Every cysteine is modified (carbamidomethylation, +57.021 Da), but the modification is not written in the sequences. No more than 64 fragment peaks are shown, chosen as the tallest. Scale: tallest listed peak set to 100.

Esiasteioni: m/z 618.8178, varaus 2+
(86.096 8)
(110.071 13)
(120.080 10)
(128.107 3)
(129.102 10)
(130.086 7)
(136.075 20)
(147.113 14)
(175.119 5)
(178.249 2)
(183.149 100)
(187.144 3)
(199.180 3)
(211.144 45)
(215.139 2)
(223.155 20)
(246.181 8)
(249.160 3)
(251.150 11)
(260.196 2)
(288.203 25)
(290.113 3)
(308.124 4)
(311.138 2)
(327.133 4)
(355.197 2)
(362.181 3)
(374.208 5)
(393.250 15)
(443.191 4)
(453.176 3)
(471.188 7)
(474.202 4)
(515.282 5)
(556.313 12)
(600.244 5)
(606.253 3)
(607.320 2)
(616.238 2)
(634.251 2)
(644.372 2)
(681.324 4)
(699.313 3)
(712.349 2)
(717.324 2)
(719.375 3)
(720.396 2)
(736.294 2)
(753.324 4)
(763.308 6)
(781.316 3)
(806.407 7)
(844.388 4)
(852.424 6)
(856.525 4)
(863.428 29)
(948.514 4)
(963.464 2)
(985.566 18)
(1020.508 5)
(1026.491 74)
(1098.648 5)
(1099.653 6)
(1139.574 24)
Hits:
  PLYGSYYFVK (0.99)
Mods: none
Molecular formula: C63H85N11O15
Calculated mass: 1235.6227 Da
Precursor error: -1.3 ppm
Bond coverage: 9 of 9
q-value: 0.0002
Precursor neutral mass: 1235.621 Da
Cleavage: one end was not made by the enzyme
Residues whose order the peaks leave open: none
Matched peaks: 183.149 [a2], 1026.491 [y8], 211.144 [b2], 863.428 [y7], 1139.574 [y9], 136.075 [immonium Y], 393.250 [y3], 147.113 [y1], 556.313 [y4], 120.080 [immonium F], 129.102 [y1-H2O], 86.096 [immonium L/I], 246.181 [y2], 130.086 [y1-NH3], 806.407 [y6], 471.188 [int YGSY], 374.208 [b3], 327.133 [int YY], 681.324 [b6], 844.388 [b7], 474.202 [int YYF], 308.124 [int YGS], 290.113 [int YGS-H2O], 719.375 [y5], 311.138 [int YF]

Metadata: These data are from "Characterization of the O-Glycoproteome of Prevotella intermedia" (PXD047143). Organism: Prevotella intermedia ATCC 25611 = DSM 20706. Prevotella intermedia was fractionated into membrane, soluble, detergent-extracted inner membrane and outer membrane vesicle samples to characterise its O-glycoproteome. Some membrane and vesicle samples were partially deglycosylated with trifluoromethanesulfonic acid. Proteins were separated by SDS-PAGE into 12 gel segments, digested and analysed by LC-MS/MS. Sample conditions: strain: ATCC 25611. The digest was prepared with trypsin. The instrument was Orbitrap Fusion Lumos.